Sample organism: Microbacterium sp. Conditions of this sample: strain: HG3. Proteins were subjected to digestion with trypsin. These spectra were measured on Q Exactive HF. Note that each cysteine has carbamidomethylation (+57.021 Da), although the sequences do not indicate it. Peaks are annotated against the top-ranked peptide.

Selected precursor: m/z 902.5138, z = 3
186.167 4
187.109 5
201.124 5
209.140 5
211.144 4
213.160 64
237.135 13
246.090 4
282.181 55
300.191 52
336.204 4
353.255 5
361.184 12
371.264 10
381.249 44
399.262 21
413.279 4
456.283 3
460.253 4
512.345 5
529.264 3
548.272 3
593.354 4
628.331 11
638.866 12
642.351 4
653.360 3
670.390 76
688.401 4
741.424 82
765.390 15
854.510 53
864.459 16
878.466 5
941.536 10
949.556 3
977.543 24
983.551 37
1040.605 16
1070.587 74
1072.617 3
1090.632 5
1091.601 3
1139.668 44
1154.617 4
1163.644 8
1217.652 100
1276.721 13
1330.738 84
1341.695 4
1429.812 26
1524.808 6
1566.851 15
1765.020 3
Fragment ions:
  361.18 y3
  460.25 y4
  670.39 y6
  741.42 y7
  854.51 y8
  983.55 y9
  1070.59 y10
  1217.65 y11
  1330.74 y12
  1429.81 y13
  1566.85 y14
  1765.02 y16
  213.16 b2
  300.19 b3
  399.26 b4
  512.35 b5
  941.54 b9
  1040.61 b10
  1139.67 b11
  1276.72 b12
  638.87 b12^2+
  688.40 b13^2+
  653.36 y6-NH3
  282.18 b3-H2O
  381.25 b4-H2O
  371.26 a4
  187.11 int(SV)
  201.12 int(LS)
  209.14 int(VH-CO)
  211.14 int(PL)
  237.14 int(VH)
  336.20 int(VVH)
  413.28 int(LSVI)
  456.28 int(KEVV)
Candidates, best first:
- VLSVIGDKEVVHVLFSEIAPLVADR, 99%
Molecular formula: C124H205N31O36
Monoisotopic mass: 2704.5164 Da
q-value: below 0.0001
Source protein: Large ribosomal subunit protein bL17 (rplQ, A0A4Y4B5E9)
Position in protein: 66-90
Measured neutral mass: 2704.520 Da
Order not fixed by the main ion series: V1-L2, G6-E9, P20-L21, A23-R25